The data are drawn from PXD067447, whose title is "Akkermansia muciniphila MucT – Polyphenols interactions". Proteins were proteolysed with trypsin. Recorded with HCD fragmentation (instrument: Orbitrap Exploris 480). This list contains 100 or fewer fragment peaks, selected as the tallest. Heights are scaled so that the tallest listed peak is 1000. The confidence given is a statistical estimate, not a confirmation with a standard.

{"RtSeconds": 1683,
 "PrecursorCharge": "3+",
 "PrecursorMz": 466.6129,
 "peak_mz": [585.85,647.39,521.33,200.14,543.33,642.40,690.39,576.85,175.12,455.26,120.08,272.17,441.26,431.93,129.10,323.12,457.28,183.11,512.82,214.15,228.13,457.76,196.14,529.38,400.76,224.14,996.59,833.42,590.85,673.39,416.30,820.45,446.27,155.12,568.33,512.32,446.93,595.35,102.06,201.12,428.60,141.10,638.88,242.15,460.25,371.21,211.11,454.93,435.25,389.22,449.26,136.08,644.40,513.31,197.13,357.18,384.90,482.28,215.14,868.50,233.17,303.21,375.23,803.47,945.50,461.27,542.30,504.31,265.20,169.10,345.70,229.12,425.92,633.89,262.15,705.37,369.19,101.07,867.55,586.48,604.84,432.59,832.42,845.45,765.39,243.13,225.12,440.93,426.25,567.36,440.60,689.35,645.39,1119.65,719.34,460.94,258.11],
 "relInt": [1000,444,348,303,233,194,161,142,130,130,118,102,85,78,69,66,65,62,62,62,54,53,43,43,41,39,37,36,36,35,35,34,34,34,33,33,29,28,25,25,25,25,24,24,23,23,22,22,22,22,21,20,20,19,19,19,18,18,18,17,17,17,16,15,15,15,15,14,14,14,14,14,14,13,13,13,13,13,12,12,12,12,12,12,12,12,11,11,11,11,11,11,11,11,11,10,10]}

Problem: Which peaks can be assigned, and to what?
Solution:
y1	175.12
y2	303.21
y3	416.30
y4	529.38
y4(2+)	265.20
y5	644.40
y6(2+)	400.76
y8(2+)	521.33
y9(2+)	585.85
y10(2+)	642.40
y10(3+)	428.60
b2	228.13
b3	357.18
y8-H2O(2+)	512.32
y8-NH3(2+)	512.82
y9-H2O(2+)	576.85
b2-NH3	211.11
a2	200.14
prec-NH3(3+)	460.94
int. DI-CO	201.12
int. LE-CO	215.14
int. LE-H2O	225.12
int. DI	229.12
int. LE	243.13
int. EQ	258.11
imm Q	101.07
imm E	102.06
prec-NH3(3+) isotope	461.27

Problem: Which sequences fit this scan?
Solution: {"NLEQIRDILKR": 0.99}
Looks chimeric with: QLFPAISR (2+, m/z 466.27): b2 242.15, y2 262.15, y3 375.23, b3 389.22, y4 446.27, y5 543.33, y6 690.39, y7 803.47